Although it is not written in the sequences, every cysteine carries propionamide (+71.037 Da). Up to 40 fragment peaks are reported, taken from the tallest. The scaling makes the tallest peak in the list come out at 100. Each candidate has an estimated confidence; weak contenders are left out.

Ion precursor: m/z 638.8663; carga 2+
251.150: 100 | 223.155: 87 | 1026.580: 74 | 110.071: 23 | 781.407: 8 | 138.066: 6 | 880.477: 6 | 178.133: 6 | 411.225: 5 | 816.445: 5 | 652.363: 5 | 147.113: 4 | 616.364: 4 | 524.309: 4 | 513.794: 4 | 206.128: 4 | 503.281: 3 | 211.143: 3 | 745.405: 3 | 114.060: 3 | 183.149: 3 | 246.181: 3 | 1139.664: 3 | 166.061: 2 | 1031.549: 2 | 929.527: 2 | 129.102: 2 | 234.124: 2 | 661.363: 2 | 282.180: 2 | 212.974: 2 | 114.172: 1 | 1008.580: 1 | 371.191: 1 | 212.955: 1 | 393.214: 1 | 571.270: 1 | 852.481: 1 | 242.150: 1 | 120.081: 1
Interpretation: HLPLAELQEVK [0.99]
Elemental formula: C58H97N15O17
Intensity explained: 88%
Cleavages seen: 9 of 10
Residues the ladder does not order: Q8-E9
What each peak is: y1 (147.113), y2 (246.181), y4 (503.281), y5 (616.364), y6 (745.405), y7 (816.445), y8 (929.527), y9 (1026.580), y9++ (513.794), y10 (1139.664), b2 (251.150), b6 (661.363), b9 (1031.549), y1-H2O (129.102), a2 (223.155), internal-LP-CO (183.149), internal-LP (211.143), internal-LQ (242.150), internal-PLA (282.180), internal-ELQ (371.191), internal-PLAE (411.225), internal-PLAEL (524.309), internal-PLAELQ (652.363), Imm-H (110.071)

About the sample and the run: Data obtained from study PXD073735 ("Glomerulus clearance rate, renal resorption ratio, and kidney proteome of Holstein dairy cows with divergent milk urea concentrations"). Organism of origin: Bos taurus. Conditions of this sample: strain: German Holstein; material: kidney cortex and medulla; medium: total mixed ration, 15% crude protein. Enzyme used for proteolysis: trypsin. MS/MS acquired on Q Exactive HF.